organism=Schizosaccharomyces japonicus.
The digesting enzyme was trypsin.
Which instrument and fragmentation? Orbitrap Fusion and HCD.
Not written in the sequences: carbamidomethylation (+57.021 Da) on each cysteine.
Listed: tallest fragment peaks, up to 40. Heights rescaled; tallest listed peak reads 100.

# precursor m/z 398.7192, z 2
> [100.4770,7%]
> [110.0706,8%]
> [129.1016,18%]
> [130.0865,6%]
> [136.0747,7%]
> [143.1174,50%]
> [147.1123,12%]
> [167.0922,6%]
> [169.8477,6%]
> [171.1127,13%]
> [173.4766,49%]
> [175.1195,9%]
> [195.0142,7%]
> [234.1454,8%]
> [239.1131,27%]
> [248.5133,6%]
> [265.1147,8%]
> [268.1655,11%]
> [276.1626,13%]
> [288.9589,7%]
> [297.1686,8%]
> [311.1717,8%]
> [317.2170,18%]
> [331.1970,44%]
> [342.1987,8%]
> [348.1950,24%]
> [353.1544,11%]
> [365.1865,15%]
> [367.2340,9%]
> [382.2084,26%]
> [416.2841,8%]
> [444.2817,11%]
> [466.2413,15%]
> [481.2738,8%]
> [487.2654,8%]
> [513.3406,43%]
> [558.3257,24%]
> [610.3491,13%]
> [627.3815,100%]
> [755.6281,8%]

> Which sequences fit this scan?
THNLPSK [99%]

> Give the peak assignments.
110.0706 is immonium H, 129.1016 is y1-H2O, 130.0865 is y1-NH3, 147.1123 is y1, 234.1454 is y2, 239.1131 is b2, 331.1970 is y3, 348.1950 is y6++, 353.1544 is b3, 444.2817 is y4, 466.2413 is b4, 558.3257 is y5

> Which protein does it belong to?
60S ribosomal protein L35a (rpl35Ab, B6K6S6), residues 87 to 93 (other genes whose proteins hold it: 1).

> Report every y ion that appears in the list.
y1, y2, y3, y4, y5 and y6.

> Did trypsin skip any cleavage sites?
No missed sites.